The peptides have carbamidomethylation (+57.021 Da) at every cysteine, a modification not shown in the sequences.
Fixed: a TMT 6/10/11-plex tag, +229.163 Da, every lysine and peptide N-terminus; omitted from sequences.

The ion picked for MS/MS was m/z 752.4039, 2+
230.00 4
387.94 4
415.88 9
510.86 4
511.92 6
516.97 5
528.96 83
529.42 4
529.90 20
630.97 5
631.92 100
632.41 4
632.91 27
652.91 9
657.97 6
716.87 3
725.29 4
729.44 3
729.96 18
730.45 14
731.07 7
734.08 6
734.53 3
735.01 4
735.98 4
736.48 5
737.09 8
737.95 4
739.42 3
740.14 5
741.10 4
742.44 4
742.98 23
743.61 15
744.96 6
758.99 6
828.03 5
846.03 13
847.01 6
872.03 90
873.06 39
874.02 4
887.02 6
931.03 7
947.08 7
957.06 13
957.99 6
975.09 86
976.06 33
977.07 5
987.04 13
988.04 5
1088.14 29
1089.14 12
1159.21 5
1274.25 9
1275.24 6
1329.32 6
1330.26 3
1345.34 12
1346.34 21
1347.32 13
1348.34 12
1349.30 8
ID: WTDITEPSIGR
Confidence: 99%
Modifications: only the fixed ones; Precursor mass error: +0.0 ppm; Matched intensity: 67%; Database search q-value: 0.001; Source protein: Nidogen-1 (NID1, P14543); Protein's organism: Homo sapiens
Fragment annotation: 631.92 [b3], 872.03 [y8], 975.09 [b6], 528.96 [y5], 873.06 [y8 13C], 976.06 [b6 13C], 1088.14 [y10], 742.98 [precursor-H2O^2], 846.03 [b5], 987.04 [y9], 957.06 [b6-H2O], 1089.14 [y10 13C], 415.88 [b1], 758.99 [y7], 511.92 [y5-NH3], 847.01 [b5 13C], 957.99 [b6-H2O 13C], 1329.32 [b10], 744.96 [b4], 657.97 [y6], 988.04 [y9 13C], 1159.21 [b8], 516.97 [b2], 828.03 [b5-H2O], 510.86 [y5-H2O], 387.94 [a1], 1330.26 [b10 13C]

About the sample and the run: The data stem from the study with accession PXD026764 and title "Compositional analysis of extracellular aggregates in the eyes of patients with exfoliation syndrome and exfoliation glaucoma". The sample was obtained from Homo sapiens. Recorded for this sample: material: lens capsule; fraction: 23% acetonitrile elution step. Cleaved with trypsin. Instrument: Orbitrap Fusion (fragmentation by CID). Low-resolution MS/MS; allow 0.5 m/z on fragment masses.